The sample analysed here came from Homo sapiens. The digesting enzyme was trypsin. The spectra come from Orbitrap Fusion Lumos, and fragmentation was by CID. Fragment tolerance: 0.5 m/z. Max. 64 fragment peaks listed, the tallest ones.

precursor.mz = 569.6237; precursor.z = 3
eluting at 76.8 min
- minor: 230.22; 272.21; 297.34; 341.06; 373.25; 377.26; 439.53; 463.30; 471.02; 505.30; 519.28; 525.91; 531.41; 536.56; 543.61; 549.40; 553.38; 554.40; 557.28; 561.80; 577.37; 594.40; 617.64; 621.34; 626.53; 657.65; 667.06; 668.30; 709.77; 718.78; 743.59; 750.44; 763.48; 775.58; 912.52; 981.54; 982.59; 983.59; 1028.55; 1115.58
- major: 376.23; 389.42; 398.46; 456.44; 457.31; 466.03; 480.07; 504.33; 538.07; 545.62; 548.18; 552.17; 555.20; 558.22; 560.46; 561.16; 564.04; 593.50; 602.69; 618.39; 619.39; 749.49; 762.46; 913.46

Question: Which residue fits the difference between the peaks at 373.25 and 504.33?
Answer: Taking the difference yields 131.08, in agreement with methionine (M), residue mass 131.04.

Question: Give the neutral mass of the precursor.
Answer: 1705.849 Da, calculated as (m/z − 1.00728) × 3.

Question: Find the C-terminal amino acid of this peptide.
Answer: R (arginine).

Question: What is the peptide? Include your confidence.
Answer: (+229.16)-LLHSDYMNMTPR
How sure: firm

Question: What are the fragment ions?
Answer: 272.21 = y2, 297.34 = b3^2, 341.06 = b4^2, 373.25 = y3, 398.46 = b5^2, 456.44 = b2, 471.02 = b6-H2O^2, 480.07 = b6^2, 504.33 = y4, 536.56 = b7-H2O^2, 545.62 = b7^2, 558.22 = y9^2, 564.04 = precursor-H2O^3, 593.50 = b3, 602.69 = b8^2, 618.39 = y5, 626.53 = y10^2, 749.49 = y6, 912.52 = y7

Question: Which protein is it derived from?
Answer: T-cell-specific surface glycoprotein CD28 (CD28, P10747), residues 186 to 197.

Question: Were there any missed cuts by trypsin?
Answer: No, none.